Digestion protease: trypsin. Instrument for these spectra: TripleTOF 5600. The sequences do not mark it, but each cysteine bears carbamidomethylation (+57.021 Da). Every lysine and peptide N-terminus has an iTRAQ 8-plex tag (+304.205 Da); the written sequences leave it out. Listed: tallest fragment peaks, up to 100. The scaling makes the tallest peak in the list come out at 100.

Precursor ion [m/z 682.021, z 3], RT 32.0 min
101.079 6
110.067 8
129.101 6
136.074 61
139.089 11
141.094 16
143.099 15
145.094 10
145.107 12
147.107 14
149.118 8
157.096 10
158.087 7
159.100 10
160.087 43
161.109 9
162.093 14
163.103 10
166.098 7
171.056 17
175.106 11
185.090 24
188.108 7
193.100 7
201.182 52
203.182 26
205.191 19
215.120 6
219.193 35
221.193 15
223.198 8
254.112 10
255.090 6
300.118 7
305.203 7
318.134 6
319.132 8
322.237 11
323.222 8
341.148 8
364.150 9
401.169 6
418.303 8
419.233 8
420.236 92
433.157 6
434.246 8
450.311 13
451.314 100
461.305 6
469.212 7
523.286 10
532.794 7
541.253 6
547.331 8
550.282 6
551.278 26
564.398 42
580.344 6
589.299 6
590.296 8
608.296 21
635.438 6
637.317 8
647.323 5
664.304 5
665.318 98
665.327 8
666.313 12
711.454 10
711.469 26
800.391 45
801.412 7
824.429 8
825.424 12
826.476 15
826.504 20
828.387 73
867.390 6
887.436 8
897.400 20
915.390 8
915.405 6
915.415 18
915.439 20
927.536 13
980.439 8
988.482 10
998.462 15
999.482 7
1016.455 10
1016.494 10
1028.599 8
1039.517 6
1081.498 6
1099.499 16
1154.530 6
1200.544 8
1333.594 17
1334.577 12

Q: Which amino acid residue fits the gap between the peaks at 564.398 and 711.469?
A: With a residue mass of 147.068, phenylalanine (F) matches the gap of 147.071.

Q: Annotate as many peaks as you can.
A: 136.07 is Y immonium, 364.15 is TDF internal, 420.24 is b1, 451.31 is y1, 523.29 is a2, 551.28 is b2, 564.40 is y2, 590.30 is b3-H2O, 608.30 is b3, 647.32 is b4-H2O, 665.33 is b4, 711.47 is y3, 800.39 is a5, 826.50 is y4, 828.39 is b5, 897.40 is b6-H2O, 915.42 is b6, 927.54 is y5, 998.46 is b7-H2O, 1016.46 is b7, 1028.60 is y6, 1099.50 is b8-H2O, 1200.54 is b9-H2O, 1333.59 is b10

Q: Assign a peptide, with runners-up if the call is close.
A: DMGGYSTTTDFIK
P(correct): 0.99

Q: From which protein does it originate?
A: Isocitrate dehydrogenase [NAD] subunit, mitochondrial (Idh3b, Q91VA7), residues 361 to 373.

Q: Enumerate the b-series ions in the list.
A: b1, b2, b3, b4, b5, b6, b7 and b10.

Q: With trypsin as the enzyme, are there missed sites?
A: No missed cleavages.

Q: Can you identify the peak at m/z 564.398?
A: It is y2 at m/z 564.398: the last 2 residues (IK), charge 1+.